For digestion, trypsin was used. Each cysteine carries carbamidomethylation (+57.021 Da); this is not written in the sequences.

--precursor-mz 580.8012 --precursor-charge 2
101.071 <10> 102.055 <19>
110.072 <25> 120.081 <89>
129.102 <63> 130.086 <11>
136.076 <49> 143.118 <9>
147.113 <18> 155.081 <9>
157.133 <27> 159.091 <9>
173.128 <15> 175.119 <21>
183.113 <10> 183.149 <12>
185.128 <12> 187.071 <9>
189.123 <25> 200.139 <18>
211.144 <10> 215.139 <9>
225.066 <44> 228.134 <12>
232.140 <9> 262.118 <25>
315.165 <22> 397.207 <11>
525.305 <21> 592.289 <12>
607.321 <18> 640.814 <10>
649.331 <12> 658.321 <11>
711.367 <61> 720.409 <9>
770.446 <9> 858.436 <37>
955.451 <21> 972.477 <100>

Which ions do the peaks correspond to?
189.123 -> y2; 315.165 -> b3; 525.305 -> b5; 711.367 -> b7; 858.436 -> b8; 972.477 -> b9; 955.451 -> b9-NH3; 183.149 -> internal-PL-CO; 187.071 -> internal-GE; 200.139 -> internal-NL-CO; 211.144 -> internal-PL; 228.134 -> internal-NL; 262.118 -> internal-FN; 397.207 -> internal-GEPL; 658.321 -> internal-PLGEFN; 102.055 -> imm(E); 120.081 -> imm(F)

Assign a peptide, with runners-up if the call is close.
#1 KGEPLGEFNLG (prob. 99%)

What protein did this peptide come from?
Phosphatidylserine decarboxylase proenzyme, mitochondrial (Pisd, Q8BSF4), residues 364 to 374.

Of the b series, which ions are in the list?
b3, b5, b7, b8 and b9.

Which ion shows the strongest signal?
The ion b9 gives the peak at m/z 972.477; it corresponds to the first 9 residues (KGEPLGEFN), charge 1+.